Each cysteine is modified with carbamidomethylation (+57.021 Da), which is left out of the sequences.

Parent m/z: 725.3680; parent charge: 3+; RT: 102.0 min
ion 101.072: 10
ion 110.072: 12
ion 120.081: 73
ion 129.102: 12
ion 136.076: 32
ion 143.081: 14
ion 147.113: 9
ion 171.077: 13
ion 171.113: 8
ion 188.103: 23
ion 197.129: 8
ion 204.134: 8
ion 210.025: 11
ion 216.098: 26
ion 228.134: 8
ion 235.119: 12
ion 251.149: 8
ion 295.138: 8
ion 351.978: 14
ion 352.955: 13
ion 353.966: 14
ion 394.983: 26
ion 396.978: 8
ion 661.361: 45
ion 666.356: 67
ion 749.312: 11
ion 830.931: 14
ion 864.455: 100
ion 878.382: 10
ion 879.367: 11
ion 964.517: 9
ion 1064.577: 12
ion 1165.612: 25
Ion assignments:
- imm Q, 101.072
- imm H, 110.072
- imm F, 120.081
- y1-H2O, 129.102
- y1, 147.113
- a2, 188.103
- internal VP, 197.129
- y2, 204.134
- b2, 216.098
- internal PH, 235.119
- internal HL, 251.149
- y6, 666.356
- b7, 749.312
- y8, 864.455
- b8-H2O, 878.382
- b8-NH3, 879.367
- y10, 1064.577
- y11, 1165.612
Top candidate: NTNGSQFFITTVPTPHLDGK (confidence 90%)
Theoretical neutral mass: 2173.0804 Da
Precursor error: +0.8 ppm
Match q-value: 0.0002
Protein's organism: Homo sapiens
Measured neutral mass: 2173.082 Da
Stretches of unproven order: N1-T2, N3-F7, F8-I9, T11-V12, P13-T14, P15-D18

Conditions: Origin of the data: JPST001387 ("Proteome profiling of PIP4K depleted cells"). The analysed material came from Homo sapiens. Recorded for this sample: strain: U2OS; material: cells. Protease used: trypsin. Measured on Q Exactive.